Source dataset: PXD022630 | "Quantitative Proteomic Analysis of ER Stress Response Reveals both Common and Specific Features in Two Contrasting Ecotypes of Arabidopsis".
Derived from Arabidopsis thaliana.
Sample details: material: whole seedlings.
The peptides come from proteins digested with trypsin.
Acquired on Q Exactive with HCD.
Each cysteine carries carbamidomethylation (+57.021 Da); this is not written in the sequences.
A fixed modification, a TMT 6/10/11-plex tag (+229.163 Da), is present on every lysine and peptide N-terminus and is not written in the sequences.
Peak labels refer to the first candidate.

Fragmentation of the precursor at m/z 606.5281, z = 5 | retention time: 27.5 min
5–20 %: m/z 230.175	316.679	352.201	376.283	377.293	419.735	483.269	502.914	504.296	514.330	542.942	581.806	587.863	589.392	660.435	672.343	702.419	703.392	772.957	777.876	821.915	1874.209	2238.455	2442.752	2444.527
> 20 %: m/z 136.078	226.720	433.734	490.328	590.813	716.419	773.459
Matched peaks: [(376.283, "y1"), (490.328, "y2"), (589.392, "y3"), (660.435, "y4"), (504.296, "b2"), (316.679, "b3++"), (703.392, "b4"), (352.201, "b4++"), (433.734, "b5++"), (483.269, "b6++"), (590.813, "b8++"), (672.343, "b9++"), (821.915, "b12++"), (581.806, "b8-H2O++"), (777.876, "b11-NH3++"), (136.078, "imm. Y"), (230.175, "intact tag"), (377.293, "y1 M+1")]
Match: HHQAYVTNYNNALEQLDQAVNK
Estimated confidence: 0.99
Competing matches: none in contention
Formula: C127[13C]8H208N36[15N]2O41 | Calculated monoisotopic mass: 3027.5568 Da | Intensity explained: 50% | Residues whose order the peaks leave open: H1-H2, T7-N8, N10-A12, L13-Q18